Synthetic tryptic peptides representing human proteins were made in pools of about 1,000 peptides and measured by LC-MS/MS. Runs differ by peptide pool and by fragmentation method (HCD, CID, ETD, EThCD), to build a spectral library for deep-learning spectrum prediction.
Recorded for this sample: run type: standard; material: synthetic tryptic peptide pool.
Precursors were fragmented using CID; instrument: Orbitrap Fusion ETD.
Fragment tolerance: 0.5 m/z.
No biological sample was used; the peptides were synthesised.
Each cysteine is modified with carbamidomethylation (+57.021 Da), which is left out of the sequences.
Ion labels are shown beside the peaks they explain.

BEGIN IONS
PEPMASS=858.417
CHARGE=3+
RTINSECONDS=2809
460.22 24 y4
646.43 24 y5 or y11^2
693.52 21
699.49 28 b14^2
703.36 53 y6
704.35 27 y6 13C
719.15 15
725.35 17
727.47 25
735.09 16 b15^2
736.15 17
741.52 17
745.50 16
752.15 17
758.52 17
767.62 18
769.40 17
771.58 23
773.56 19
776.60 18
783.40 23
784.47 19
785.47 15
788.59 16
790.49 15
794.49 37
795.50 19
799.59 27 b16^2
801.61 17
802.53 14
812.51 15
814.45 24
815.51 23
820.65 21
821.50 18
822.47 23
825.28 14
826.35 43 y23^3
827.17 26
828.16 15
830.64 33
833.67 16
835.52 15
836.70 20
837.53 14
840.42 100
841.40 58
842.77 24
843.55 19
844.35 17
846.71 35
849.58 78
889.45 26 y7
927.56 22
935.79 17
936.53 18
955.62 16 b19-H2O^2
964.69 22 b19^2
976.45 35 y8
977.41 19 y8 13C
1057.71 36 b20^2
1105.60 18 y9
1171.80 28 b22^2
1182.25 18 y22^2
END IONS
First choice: PLHSVGYTALVGSDAESWGWDLGR
Confidence in the match: 0.90
Mods: none
Molecular formula: C116H169N31O36
Explained intensity: 30%
Backbone bonds with an ion: 10 of 23
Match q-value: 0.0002
Peptide ends: one end was not made by the enzyme
Order not fixed by the main ion series: H3-D14, D21-L22, G23-R24